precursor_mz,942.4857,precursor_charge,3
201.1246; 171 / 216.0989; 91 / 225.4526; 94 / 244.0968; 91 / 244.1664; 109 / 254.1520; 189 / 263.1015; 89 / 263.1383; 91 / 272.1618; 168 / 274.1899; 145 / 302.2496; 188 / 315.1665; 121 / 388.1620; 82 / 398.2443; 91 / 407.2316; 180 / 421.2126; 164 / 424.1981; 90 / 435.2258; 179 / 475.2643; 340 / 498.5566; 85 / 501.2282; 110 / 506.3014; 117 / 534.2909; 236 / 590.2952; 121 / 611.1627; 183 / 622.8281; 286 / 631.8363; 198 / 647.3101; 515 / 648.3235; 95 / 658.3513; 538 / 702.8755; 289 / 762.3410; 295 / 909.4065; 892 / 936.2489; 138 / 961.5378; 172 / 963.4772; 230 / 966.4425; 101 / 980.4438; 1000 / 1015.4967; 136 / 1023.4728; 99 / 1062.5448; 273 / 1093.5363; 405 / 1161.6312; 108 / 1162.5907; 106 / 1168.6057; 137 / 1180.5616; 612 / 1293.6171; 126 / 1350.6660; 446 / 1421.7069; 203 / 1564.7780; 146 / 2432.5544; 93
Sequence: LSAYVSGADVVVTAAAGLSLAFDGDSNVR
Est. probability: 99%
Other contenders: -
Modifications: none
Chemical formula: C123H197N33O43
Mass error: +3.9 ppm
Cleavages seen: 18 of 28
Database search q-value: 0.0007
From protein: Fc gamma binding protein (FCGBP, A0A3Q2I7S8)
Location: 1867-1895
Organism: Equus caballus
Precursor neutral mass: 2824.435 Da
Order taken from the database: L1-S2, S6-V10, T13-A15, G17-L18, S26-N27, V28-R29
Peak annotations:
y2	274.1899
y4	475.2643
y5	590.2952
y6	647.3101
y7	762.3410
y8	909.4065
y9	980.4438
y10	1093.5363
y11	1180.5616
y13	1350.6660
y14	1421.7069
b2	201.1246
b3	272.1618
b4	435.2258
b5	534.2909
b10	963.4772
b11	1062.5448
b12	1161.6312
b3-H2O	254.1520
a3	244.1664
a4	407.2316
a5	506.3014
int(SGA)	216.0989
int(FD)	263.1015
int(YV)	263.1383
int(VSGA)	315.1665
int(SAYV)	421.2126

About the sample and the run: The sample originates from Equus caballus. Sample details: material: airway mucus from bronchoalveolar lavage fluid; extract: Alcian Blue precipitated mucus pellet, FASP tryptic digest. Peptides were generated by digestion with trypsin. Instrument used: Q Exactive HF. Fragmentation used: HCD.